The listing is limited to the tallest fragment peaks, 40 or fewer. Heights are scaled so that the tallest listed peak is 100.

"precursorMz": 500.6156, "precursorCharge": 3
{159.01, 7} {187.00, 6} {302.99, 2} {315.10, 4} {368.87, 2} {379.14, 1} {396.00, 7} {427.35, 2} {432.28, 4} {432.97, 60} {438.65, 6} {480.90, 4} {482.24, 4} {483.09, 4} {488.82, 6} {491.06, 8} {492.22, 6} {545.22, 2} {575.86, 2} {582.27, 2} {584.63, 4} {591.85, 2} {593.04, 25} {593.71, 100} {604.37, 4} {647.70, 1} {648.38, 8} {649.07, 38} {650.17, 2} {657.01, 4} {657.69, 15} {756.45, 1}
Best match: SVQPQSHK(+4)PQPTR(+6) (0.99)
Intensity explained: 48%
Cleavages seen: 5 of 12
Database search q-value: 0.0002
Taxon: Homo sapiens
Precursor neutral mass: 1498.825 Da
Order taken from the database: S1-V2, P4-Q5, S6-H7, P9-R13
What each peak is: 604.37 y5 | 368.87 y6++ | 480.90 y8++ | 593.71 y10++ | 396.00 y10+++ | 657.69 y11++ | 438.65 y11+++ | 187.00 b2 | 315.10 b3 | 648.38 y11-H2O++ | 159.01 a2

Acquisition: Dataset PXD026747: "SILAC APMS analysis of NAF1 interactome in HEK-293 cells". Taxon: Homo sapiens. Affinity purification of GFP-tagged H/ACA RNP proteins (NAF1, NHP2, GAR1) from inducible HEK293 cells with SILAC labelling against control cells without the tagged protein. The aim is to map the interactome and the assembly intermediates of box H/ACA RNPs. Sample conditions: strain: Flp-In T-REx 293; material: cells; time: 3 h induction. Enzymatic digestion was performed using trypsin. Note that the instrument was LTQ Orbitrap Elite. Fragment masses are of low resolution, good to about 0.5 m/z.